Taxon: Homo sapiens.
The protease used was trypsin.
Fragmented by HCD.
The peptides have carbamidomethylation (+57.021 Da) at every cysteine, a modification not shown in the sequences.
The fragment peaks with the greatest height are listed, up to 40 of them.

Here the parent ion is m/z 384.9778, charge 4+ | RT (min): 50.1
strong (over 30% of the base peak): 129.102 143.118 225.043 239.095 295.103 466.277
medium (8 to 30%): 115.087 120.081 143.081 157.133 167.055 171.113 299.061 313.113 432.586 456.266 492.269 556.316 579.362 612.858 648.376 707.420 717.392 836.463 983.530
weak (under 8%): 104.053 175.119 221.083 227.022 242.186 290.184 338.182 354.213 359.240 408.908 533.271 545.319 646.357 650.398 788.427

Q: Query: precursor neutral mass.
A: Subtract 1.00728 from the m/z and multiply the result by 4: 1535.882 Da.

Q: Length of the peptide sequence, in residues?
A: 14 amino acid residues.

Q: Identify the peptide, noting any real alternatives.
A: GLAAIKFEGAIYRK (confident)

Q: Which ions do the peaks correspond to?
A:
115.09  AA-CO internal
120.08  immonium F
129.10  y1-H2O+
143.08  AA internal
143.12  a2+
171.11  b2+
242.19  IK internal
290.18  y4++
354.21  y6++
408.91  y10+++
432.59  y11+++
456.27  y12+++
466.28  y3+
492.27  y8++
556.32  y9++
579.36  y4+
612.86  y10++
648.38  y11++
650.40  y5+
707.42  y6+
836.46  y7+
983.53  y8+

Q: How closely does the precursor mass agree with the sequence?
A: Using the theoretical m/z of 384.9779, one obtains an error of -0.2 ppm.

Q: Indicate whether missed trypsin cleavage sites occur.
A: Yes, 2; the enzyme did not cut after K6 and R13.

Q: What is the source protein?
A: Trifunctional purine biosynthetic protein adenosine-3 (GART, P22102), residues 406 to 419.

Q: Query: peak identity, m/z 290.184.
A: That peak, m/z 290.184, is y4++: the last 4 residues (IYRK), charge 2+.